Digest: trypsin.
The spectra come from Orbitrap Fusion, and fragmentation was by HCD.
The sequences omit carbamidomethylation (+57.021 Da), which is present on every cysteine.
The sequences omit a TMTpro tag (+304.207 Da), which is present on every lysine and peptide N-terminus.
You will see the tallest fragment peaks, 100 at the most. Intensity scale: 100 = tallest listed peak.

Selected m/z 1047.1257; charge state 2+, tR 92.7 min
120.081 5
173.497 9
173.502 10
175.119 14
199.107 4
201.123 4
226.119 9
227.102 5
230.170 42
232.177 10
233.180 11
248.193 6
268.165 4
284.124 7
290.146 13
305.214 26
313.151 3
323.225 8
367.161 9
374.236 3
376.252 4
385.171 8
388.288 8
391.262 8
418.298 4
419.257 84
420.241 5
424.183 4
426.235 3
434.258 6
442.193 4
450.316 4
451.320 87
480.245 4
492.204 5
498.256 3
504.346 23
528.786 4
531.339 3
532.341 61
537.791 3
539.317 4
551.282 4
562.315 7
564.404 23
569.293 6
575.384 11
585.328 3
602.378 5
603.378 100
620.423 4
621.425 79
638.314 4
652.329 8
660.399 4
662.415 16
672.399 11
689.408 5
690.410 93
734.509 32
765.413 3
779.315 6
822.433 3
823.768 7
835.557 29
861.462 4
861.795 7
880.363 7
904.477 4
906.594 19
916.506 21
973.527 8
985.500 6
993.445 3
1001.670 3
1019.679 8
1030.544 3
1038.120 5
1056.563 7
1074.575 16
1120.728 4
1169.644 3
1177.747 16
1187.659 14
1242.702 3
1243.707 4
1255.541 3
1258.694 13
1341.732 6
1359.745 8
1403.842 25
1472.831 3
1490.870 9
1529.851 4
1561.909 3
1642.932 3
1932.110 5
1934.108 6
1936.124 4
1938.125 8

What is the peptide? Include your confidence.
NLASPEGTLATLGLK
Confidence: near certain, 99%

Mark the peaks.
199.107 -> int(PE-CO), 227.102 -> int(PE), 284.124 -> int(PEG), 305.214 -> tag ion, 385.171 -> int(ASPE), 391.262 -> a1, 419.257 -> b1, 451.320 -> y1, 498.256 -> int(PEGTL), 504.346 -> a2, 532.341 -> b2, 564.404 -> y2, 569.293 -> int(PEGTLA), 575.384 -> a3, 603.378 -> b3, 621.425 -> y3, 662.415 -> a4, 672.399 -> b4-H2O, 690.410 -> b4, 734.509 -> y4, 835.557 -> y5, 906.594 -> y6, 916.506 -> b6, 973.527 -> b7, 1001.670 -> y7-H2O, 1019.679 -> y7, 1038.120 -> precursor-H2O^2, 1056.563 -> b8-H2O, 1074.575 -> b8, 1120.728 -> y8, 1169.644 -> b9-H2O, 1177.747 -> y9, 1187.659 -> b9, 1258.694 -> b10, 1341.732 -> b11-H2O, 1359.745 -> b11, 1403.842 -> y11, 1472.831 -> b12, 1490.870 -> y12, 1529.851 -> b13, 1561.909 -> y13, 1642.932 -> b14

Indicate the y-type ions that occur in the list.
y1, y2, y3, y4, y5, y6, y7, y8, y9, y11, y12 and y13.